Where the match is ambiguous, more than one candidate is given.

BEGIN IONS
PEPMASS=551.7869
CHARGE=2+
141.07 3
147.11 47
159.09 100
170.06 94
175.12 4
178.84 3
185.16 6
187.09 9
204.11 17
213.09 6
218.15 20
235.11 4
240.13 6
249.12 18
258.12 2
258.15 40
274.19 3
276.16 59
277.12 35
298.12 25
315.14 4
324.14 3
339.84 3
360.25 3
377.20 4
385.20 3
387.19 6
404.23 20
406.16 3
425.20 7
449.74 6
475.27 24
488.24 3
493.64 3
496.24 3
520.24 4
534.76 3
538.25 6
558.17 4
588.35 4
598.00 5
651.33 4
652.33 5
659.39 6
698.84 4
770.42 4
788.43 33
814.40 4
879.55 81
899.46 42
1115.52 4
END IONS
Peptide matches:
1. WQEAIAWAK 99%
Elemental formula: C53H75N13O13
Calculated monoisotopic mass: 1101.5607 Da
Precursor error: -1.3 ppm
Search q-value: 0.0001
Protein: TOG domain-containing protein (gcn-1, B3CJ34)
Neutral mass: 1101.559 Da
Order not fixed by the main ion series: W1-Q2
Identified fragments: 147.11 y1, 218.15 y2, 404.23 y3, 475.27 y4, 588.35 y5, 659.39 y6, 788.43 y7, 315.14 b2, 770.42 y7-H2O, 899.46 y8-NH3, 449.74 y8-H2O++, 298.12 b2-NH3, 258.12 internal-AW, 385.20 internal-EAIA, 159.09 W immonium

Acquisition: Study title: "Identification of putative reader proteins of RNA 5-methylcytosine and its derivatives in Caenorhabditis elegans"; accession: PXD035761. Taxon: Caenorhabditis elegans. Recorded for this sample: material: whole worm lysate, RNA bait pulldown; time: gravid adult; medium: NGM plates with E. coli HB101. The digestion used trypsin. The mass spectrometer used for acquisition was Q Exactive. Note that fragments of known charge are reported as if singly charged.